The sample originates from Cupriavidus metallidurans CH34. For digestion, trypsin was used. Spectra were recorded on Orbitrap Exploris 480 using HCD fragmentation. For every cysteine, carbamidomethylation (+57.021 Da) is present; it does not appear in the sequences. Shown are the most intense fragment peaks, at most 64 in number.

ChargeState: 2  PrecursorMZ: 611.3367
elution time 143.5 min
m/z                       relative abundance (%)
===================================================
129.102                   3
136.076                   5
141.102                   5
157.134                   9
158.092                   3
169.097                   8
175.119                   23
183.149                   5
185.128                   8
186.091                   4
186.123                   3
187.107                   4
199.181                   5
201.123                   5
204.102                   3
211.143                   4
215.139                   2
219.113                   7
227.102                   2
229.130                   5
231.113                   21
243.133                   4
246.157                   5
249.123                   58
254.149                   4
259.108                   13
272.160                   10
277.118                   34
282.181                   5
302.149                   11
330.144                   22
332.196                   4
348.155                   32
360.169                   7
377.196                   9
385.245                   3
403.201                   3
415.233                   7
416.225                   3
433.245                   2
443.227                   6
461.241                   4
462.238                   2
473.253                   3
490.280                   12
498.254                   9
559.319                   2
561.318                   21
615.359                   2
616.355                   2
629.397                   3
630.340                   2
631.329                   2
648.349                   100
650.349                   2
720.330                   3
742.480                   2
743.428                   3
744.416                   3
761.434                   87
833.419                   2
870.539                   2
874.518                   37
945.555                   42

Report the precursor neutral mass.
Neutral mass = 2 × (m/z − 1.00728) = 1220.659 Da.

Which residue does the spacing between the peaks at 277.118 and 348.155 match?
The step is 71.037; alanine (A) has residue mass 71.037 and matches it.

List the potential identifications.
EFALLSALMAR - high

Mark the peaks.
* 157.13 = int AL-CO
* 158.09 = y1-NH3
* 175.12 = y1
* 185.13 = int AL
* 201.12 = int LS
* 219.11 = int FA
* 229.13 = y2-NH3
* 246.16 = y2
* 249.12 = a2
* 254.15 = int LSA-H2O
* 259.11 = b2-H2O
* 272.16 = int LSA
* 277.12 = b2
* 330.14 = b3-H2O
* 332.20 = int FAL
* 348.16 = b3
* 360.17 = y3-NH3
* 377.20 = y3
* 385.25 = int ALLS
* 403.20 = int SALM
* 433.25 = a4
* 443.23 = b4-H2O
* 461.24 = b4
* 473.25 = y4-NH3
* 490.28 = y4
* 561.32 = y5
* 630.34 = y6-H2O
* 631.33 = y6-NH3
* 648.35 = y6
* 743.43 = y7-H2O
* 761.43 = y7
* 874.52 = y8
* 945.56 = y9

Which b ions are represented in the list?
b2, b3 and b4.

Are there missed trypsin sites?
Zero missed sites.